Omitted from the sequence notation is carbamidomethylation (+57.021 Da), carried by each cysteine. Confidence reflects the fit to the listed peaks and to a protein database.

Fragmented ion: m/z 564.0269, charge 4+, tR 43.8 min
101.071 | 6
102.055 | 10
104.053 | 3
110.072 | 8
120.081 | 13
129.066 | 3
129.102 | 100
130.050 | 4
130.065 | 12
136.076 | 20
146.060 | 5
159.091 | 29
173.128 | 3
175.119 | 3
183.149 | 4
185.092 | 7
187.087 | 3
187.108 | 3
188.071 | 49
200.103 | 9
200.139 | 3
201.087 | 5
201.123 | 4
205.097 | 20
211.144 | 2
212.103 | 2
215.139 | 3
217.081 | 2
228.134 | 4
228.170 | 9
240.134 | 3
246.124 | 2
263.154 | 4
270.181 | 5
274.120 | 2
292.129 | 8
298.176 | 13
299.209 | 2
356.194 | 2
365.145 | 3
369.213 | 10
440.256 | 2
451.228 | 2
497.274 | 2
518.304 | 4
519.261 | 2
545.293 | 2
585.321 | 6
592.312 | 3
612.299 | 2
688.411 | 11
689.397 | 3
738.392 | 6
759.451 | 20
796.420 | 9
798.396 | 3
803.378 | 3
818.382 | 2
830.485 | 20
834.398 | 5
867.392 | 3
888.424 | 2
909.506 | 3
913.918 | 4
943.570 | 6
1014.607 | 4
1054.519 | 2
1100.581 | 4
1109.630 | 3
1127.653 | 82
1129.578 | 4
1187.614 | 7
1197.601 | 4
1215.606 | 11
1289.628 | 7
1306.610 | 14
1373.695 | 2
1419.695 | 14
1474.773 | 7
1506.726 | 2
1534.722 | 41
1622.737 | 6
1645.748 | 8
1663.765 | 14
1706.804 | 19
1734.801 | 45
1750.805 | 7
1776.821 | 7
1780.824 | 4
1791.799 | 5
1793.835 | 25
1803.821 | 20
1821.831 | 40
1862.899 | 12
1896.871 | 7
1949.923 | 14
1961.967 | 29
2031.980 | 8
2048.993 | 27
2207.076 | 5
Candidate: VKAQYEDIANRSRTEAESW
Conf.: 0.99
Other contenders: -
Mods: none | Elemental formula: C96H149N29O34 | Calculated mass: 2252.0822 Da | Precursor mass error: -1.6 ppm | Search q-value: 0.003 | Organism: Mus musculus | Order taken from the database: V1-K2, A9-E17
Ions assigned:
205.097: y1
292.129: y2
1306.610: y11
1419.695: y12
1534.722: y13
1663.765: y14
913.918: y15(2+)
228.170: b2
299.209: b3
834.398: b7
1961.967: b17
2048.993: b18
187.087: y1-H2O
274.120: y2-H2O
1645.748: y14-H2O
211.144: b2-NH3
2031.980: b18-NH3
101.071: Imm-Q
102.055: Imm-E
136.076: Imm-Y
159.091: Imm-W

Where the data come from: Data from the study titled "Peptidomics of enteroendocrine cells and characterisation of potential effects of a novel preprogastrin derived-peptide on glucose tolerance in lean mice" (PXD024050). Organism(s): Mus musculus. No enzymatic digestion preceded the measurement of these peptides. Spectrometer: Q Exactive.